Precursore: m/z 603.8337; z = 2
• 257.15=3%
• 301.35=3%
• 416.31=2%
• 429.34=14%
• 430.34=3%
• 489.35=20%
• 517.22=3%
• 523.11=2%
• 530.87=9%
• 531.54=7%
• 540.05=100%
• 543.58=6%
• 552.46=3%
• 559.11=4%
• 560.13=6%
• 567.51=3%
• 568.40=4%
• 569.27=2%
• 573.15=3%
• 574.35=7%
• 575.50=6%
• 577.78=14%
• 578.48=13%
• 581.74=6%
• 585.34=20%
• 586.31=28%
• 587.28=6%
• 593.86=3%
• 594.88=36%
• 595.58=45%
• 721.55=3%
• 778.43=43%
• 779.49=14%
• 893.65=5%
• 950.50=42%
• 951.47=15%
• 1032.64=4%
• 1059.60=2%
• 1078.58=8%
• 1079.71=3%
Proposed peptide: KKGDGFGTIQR
Posterior probability: 99%
Mods: none
Theoretical neutral mass: 1205.6517 Da
Intensity explained: 59%
Bond coverage: 8 of 10
Residues the ladder does not order: G3-D4, I9-Q10
Matched peaks: 416.31: y3+ +IQR; 517.22: y4+ +T; 574.35: y5+ +G; 721.55: y6+ +F; 778.43: y7+ +G; 950.50: y9+ +GD; 1078.58: y10+ +K; 540.05: y10++; 257.15: b2+ +KK; 429.34: b4+ +GD; 1032.64: b10+; 530.87: y10-H2O++; 594.88: parent-H2O++; 430.34: b4+ 13C; 779.49: y7+ 13C; 951.47: y9+ 13C; 1079.71: y10+ 13C

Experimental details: The study covers Bathymodiolus thermophilus and Bathymodiolus azoricus. Digestion enzyme: trypsin. Fragment masses are of low resolution, good to about 0.5 m/z.